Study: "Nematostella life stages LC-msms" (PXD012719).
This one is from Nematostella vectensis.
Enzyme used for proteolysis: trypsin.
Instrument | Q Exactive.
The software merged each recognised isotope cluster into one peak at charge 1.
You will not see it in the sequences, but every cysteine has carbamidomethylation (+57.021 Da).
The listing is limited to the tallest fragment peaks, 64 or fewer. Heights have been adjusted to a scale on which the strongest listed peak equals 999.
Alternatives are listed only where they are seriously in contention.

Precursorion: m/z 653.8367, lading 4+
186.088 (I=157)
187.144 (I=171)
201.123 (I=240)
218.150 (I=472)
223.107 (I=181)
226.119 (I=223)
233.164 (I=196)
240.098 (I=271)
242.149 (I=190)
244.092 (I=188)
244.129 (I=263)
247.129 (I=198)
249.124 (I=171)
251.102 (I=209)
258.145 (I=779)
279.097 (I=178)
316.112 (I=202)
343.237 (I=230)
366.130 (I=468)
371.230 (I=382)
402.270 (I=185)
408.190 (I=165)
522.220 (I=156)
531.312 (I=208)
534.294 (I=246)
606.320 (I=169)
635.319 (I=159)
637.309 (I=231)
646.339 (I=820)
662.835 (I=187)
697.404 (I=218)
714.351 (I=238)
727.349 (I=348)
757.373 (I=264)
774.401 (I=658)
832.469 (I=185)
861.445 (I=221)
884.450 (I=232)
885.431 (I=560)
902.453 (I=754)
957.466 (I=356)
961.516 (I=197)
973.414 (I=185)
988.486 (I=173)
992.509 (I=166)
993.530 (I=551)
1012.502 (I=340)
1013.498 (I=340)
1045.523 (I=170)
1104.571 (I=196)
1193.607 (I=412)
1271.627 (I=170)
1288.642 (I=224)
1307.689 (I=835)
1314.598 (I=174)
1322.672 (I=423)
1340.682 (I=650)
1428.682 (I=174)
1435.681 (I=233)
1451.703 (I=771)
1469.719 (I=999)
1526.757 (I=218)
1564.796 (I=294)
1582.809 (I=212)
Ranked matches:
1. QKDKNIEQLNEELQQQDEAIAK | fairly high
Formula: C109H182N32O42
Monoisotopic mass: 2611.3089 Da
Precursor error: +3.3 ppm
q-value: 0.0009
Taxon: Nematostella vectensis
Measured neutral mass: 2611.318 Da
Interpreted peaks:
186.088 (I=157) <unknown>
187.144 (I=171) <unknown>
201.123 (I=240) <y2-NH3>
218.150 (I=472) <y2>
223.107 (I=181) <unknown>
226.119 (I=223) <unknown>
233.164 (I=196) <unknown>
240.098 (I=271) <unknown>
242.149 (I=190) <int. QL>
244.092 (I=188) <int. NE>
244.129 (I=263) <int. KD>
247.129 (I=198) <unknown>
249.124 (I=171) <unknown>
251.102 (I=209) <unknown>
258.145 (I=779) <unknown>
279.097 (I=178) <unknown>
316.112 (I=202) <int. DEA>
343.237 (I=230) <unknown>
366.130 (I=468) <unknown>
371.230 (I=382) <unknown>
402.270 (I=185) <y4>
408.190 (I=165) <unknown>
522.220 (I=156) <unknown>
531.312 (I=208) <y5>
534.294 (I=246) <unknown>
606.320 (I=169) <b10^2+>
635.319 (I=159) <unknown>
637.309 (I=231) <unknown>
646.339 (I=820) <y6>
662.835 (I=187) <unknown>
697.404 (I=218) <unknown>
714.351 (I=238) <unknown>
727.349 (I=348) <unknown>
757.373 (I=264) <y7-NH3>
774.401 (I=658) <y7>
832.469 (I=185) <unknown>
861.445 (I=221) <unknown>
884.450 (I=232) <y8-H2O>
885.431 (I=560) <y8-NH3>
902.453 (I=754) <y8>
957.466 (I=356) <unknown>
961.516 (I=197) <unknown>
973.414 (I=185) <unknown>
988.486 (I=173) <unknown>
992.509 (I=166) <unknown>
993.530 (I=551) <unknown>
1012.502 (I=340) <y9-H2O>
1013.498 (I=340) <y9-NH3>
1045.523 (I=170) <unknown>
1104.571 (I=196) <unknown>
1193.607 (I=412) <unknown>
1271.627 (I=170) <unknown>
1288.642 (I=224) <unknown>
1307.689 (I=835) <unknown>
1314.598 (I=174) <unknown>
1322.672 (I=423) <b11-H2O>
1340.682 (I=650) <b11>
1428.682 (I=174) <unknown>
1435.681 (I=233) <unknown>
1451.703 (I=771) <b12-H2O>
1469.719 (I=999) <b12>
1526.757 (I=218) <unknown>
1564.796 (I=294) <b13-H2O>
1582.809 (I=212) <b13>